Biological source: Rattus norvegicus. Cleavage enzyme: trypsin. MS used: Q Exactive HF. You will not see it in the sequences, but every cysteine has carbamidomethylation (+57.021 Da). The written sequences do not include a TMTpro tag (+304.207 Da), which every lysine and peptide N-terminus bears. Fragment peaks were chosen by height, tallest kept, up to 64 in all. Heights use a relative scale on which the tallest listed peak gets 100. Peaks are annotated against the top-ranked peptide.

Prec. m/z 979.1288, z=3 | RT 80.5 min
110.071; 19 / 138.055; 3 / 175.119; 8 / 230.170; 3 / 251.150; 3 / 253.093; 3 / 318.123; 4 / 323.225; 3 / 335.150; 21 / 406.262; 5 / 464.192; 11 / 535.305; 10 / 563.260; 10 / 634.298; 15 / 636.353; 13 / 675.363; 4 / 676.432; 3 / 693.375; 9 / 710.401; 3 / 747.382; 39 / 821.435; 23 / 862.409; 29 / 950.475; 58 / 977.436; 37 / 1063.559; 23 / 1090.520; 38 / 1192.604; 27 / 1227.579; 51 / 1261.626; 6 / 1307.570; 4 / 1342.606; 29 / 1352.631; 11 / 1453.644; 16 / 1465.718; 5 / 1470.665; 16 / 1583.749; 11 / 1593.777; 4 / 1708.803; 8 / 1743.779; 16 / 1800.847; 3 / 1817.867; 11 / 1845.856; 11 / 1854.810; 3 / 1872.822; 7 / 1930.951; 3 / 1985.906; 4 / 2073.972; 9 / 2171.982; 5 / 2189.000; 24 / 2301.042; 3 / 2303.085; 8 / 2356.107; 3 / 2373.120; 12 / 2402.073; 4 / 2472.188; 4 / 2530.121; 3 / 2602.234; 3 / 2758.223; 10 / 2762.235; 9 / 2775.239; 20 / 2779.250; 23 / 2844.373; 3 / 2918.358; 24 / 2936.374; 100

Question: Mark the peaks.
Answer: 175.12: y1 +R, 335.15: y2 +C, 464.19: y3 +E, 563.26: y4 +V, 634.30: y5 +A, 747.38: y6 +L, 862.41: y7 +D, 977.44: y8 +D, 1090.52: y9 +L, 1227.58: y10 +H, 1342.61: y11 +D, 1470.67: y12 +Q, 1583.75: y13 +L, 1743.78: y14 +C, 1872.82: y15 +E, 1985.91: y16 +L, 2530.12: y21, 406.26: b1 +T, 535.31: b2 +E, 636.35: b3 +T, 693.38: b4 +G, 821.44: b5 +Q, 950.48: b6 +E, 1063.56: b7 +L, 1192.60: b8 +E, 1352.63: b9 +C, 1465.72: b10 +L, 1593.78: b11 +Q, 1708.80: b12 +D, 1845.86: b13 +H, 2073.97: b15 +LD, 2189.00: b16 +D, 2373.12: b18 +LA, 2472.19: b19 +V, 318.12: y2-17, 1453.64: y12-17, 1854.81: y15-18, 675.36: b4-18, 2171.98: b16-17, 2356.11: b18-17, 1817.87: a13, 251.15: internal HL, 253.09: internal DH, 110.07: imm(H)

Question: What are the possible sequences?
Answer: TETGQELECLQDHLDDLAVECR - high

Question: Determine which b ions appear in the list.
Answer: b1, b2, b3, b4, b5, b6, b7, b8, b9, b10, b11, b12, b13, b15, b16, b18 and b19.

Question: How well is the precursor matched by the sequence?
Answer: That is an error of -0.5 ppm, since the calculated m/z is 979.1293.

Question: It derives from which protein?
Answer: Golgi apparatus protein 1 (Glg1, Q62638), residues 643 to 664.

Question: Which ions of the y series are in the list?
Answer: y1, y2, y3, y4, y5, y6, y7, y8, y9, y10, y11, y12, y13, y14, y15, y16 and y21.